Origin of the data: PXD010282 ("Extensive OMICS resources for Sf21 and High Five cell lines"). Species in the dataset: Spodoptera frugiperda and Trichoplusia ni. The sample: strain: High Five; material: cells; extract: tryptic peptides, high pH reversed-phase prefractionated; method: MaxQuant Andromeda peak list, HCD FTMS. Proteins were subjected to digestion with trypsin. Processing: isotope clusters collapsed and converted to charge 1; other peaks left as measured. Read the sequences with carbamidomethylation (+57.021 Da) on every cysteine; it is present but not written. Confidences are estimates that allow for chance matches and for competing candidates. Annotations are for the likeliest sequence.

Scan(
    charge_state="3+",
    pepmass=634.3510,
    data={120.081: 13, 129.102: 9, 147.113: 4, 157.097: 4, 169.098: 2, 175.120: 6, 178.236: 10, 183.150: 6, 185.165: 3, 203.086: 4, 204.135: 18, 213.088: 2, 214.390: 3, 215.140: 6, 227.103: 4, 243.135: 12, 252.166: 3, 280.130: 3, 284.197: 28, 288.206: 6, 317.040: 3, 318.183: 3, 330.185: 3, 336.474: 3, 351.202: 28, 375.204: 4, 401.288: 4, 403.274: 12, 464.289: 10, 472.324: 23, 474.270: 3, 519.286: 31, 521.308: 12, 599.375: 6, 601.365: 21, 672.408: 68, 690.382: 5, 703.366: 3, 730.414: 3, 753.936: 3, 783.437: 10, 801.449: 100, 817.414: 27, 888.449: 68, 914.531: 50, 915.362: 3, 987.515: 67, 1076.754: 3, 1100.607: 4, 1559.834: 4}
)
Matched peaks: {"801.449": "y7", "672.408": "y6", "888.449": "b9", "987.515": "b10", "914.531": "y8", "284.197": "AVI internal", "817.414": "b8", "472.324": "y4", "601.365": "y5", "243.135": "IE internal", "783.437": "y7-H2O", "215.140": "IE-CO internal", "288.206": "y2", "175.120": "y1", "401.288": "y3", "227.103": "PE internal", "1100.607": "b11", "753.936": "y14++", "280.130": "b3-H2O", "169.098": "b2"}
Candidates, best first:
#1 APEPPPLDAVIEAEALLR (prob. 0.99)
Chemical formula: C86H141N21O27; Calculated monoisotopic mass: 1900.0306 Da; Explained intensity: 70%; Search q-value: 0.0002